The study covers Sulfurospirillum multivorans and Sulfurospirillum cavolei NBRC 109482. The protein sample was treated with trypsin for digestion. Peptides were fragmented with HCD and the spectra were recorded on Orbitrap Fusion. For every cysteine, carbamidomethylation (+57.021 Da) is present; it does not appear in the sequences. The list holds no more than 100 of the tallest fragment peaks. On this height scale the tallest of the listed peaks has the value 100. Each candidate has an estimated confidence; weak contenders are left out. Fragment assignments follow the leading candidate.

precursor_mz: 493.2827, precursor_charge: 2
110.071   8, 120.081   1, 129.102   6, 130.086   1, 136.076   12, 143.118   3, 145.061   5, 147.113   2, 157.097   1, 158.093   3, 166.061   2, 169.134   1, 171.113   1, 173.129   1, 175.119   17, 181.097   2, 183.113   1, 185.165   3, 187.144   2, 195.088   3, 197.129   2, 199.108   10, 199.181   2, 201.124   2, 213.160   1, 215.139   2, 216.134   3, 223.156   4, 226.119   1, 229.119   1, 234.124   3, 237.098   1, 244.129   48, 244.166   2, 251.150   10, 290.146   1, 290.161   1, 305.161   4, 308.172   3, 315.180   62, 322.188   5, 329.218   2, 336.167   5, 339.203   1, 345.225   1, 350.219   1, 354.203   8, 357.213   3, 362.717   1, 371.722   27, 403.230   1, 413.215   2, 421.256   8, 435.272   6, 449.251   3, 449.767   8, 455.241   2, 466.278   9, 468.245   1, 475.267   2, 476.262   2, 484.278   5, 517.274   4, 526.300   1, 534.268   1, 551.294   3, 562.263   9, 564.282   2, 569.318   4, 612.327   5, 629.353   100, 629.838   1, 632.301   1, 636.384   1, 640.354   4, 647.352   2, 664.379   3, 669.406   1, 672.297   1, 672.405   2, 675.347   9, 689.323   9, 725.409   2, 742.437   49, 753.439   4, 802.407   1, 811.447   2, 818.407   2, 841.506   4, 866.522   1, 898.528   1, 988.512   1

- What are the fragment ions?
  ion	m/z
y1	175.119
y2	322.188
y3	435.272
y5	629.353
y5^2	315.180
y6	742.437
y6^2	371.722
y7	841.506
y7^2	421.256
y8	898.528
y8^2	449.767
b2	145.061
b3	244.129
b4	357.213
b6	551.294
b7	664.379
b8	811.447
y1-NH3	158.093
y2-NH3	305.161
y4-NH3	475.267
y5-NH3	612.327
y6-NH3	725.409
b3-H2O	226.119
b4-H2O	339.203
b5-H2O	476.262
a3	216.134
a4	329.218
a7	636.384
precursor-H2O^2	484.278
int. GV-CO	129.102
int. GL-CO	143.118
int. GV	157.097
int. GL	171.113
int. VL-CO	185.165
int. HG	195.088
int. VL	213.160
int. LH-CO	223.156
int. LH	251.150
int. LHG	308.172
int. VLH	350.219
int. HGLF	455.241
immonium H	110.071
immonium F	120.081

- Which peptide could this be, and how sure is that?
  SGVLHGLFR
Confidence: 0.99

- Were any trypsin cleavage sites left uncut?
  No site was missed.

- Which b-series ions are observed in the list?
  b2, b3, b4, b6, b7 and b8.

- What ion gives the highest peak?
  At m/z 629.353: y5, corresponding to the last 5 residues (HGLFR), charge 1+.

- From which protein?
  Threonine--tRNA ligase (thrS, A0AA86AK85, Sulfurospirillum multivorans), residues 336 to 344.